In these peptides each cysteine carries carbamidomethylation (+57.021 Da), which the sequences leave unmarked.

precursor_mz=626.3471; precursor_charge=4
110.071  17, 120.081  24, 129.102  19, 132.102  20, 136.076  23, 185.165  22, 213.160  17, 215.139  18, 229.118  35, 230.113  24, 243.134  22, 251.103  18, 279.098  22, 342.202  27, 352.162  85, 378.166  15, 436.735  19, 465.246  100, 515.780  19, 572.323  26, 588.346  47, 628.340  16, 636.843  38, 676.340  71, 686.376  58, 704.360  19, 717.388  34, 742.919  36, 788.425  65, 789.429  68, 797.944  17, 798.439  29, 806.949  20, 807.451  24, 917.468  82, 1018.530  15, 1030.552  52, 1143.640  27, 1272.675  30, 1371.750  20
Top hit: DVHIPNLTQLVELLEAEGIRDK (prob. 99%)
PTMs: none | Error: +4.1 ppm | Explained intensity: 88% | Bonds covered: 14 of 21 | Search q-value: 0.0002 | Observed mass: 2501.359 Da | Order not fixed by the main ion series: D1-H3, P5-N6, G18-K22
Identified fragments: 588.346 (y5); 717.388 (y6); 788.425 (y7); 917.468 (y8); 1030.552 (y9); 515.780 (y9 2+); 1143.640 (y10); 572.323 (y10 2+); 1272.675 (y11); 636.843 (y11 2+); 1371.750 (y12); 686.376 (y12 2+); 742.919 (y13 2+); 806.949 (y14 2+); 352.162 (b3); 465.246 (b4); 676.340 (b6); 789.429 (b7); 1018.530 (b9); 129.102 (y1-H2O); 797.944 (y14-H2O 2+); 798.439 (y14-NH3 2+); 436.735 (b8-H2O 2+); 185.165 (int. LV-CO); 213.160 (int. LV); 215.139 (int. LT); 229.118 (int. VE); 230.113 (int. TQ); 243.134 (int. EL); 342.202 (int. LVE); 110.071 (Imm-H); 807.451 (y14 2+ 13C)

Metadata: Enzyme: trypsin. How were the spectra acquired? On Orbitrap Exploris 480, using HCD.